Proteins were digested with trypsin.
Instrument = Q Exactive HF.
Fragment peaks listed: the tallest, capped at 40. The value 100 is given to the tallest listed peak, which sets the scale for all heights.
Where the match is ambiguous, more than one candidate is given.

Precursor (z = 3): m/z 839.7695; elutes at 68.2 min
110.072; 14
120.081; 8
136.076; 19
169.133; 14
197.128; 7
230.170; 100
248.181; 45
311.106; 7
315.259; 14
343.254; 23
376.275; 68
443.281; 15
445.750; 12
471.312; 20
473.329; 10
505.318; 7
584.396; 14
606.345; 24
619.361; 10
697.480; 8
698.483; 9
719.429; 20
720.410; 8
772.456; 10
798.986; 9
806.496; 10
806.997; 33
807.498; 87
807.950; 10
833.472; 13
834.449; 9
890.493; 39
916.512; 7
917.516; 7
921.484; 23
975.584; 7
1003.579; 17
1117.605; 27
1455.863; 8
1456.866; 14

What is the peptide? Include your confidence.
[TMT6plex]-NVYINGIM[Oxidation]YSPVSNTNEK[TMT6plex]
Chance of being right: 99%

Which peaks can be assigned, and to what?
imm. Y 136.076 | cleaved tag 230.170 | y1 376.275 | b2 443.281 | y2 505.318 | b3 606.345 | y3 619.361 | b4 719.429 | y4 720.410 | b5 833.472 | y5 834.449 | b6 890.493 | y6 921.484 | a7 975.584 | b7 1003.579 | y8 1117.605